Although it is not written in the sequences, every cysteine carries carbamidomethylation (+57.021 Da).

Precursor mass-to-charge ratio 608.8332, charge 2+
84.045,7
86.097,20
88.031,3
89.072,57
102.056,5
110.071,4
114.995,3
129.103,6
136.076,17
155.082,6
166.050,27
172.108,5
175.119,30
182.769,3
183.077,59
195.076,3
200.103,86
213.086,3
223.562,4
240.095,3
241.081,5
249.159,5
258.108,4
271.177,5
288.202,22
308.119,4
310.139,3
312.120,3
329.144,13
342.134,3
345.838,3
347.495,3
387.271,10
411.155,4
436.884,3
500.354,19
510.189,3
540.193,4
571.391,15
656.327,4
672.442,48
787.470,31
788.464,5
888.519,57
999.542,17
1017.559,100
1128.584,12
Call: AQETDTALVLR
Confidence: 99%
Alternatives: none close
Modified residues: none
Molecular formula: C51H89N15O19
Calculated mass: 1215.6459 Da
Intensity explained: 75%
Bonds covered: 9 of 10
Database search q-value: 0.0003
Neutral mass: 1215.652 Da
Stretches of unproven order: A1-Q2
Assigned peaks: immonium E-H2O (84.045); immonium L/I (86.097); immonium E (102.056); a2 (172.108); y1 (175.119); b2-NH3 (183.077); b2 (200.103); int(QE) (258.108); y2-NH3 (271.177); y2 (288.202); b3-NH3 (312.120); b3 (329.144); y3 (387.271); y4 (500.354); y5 (571.391); y6 (672.442); y7 (787.470); y8 (888.519); y9-H2O (999.542); y9 (1017.559); y10-NH3 (1128.584)

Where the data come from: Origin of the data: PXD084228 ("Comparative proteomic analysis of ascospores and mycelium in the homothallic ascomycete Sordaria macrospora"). Derived from Sordaria macrospora. Recorded for this sample: genotype: wild type; medium: SWG medium. Digestion enzyme: trypsin. The instrument in this experiment was Q Exactive HF; ions were fragmented by HCD.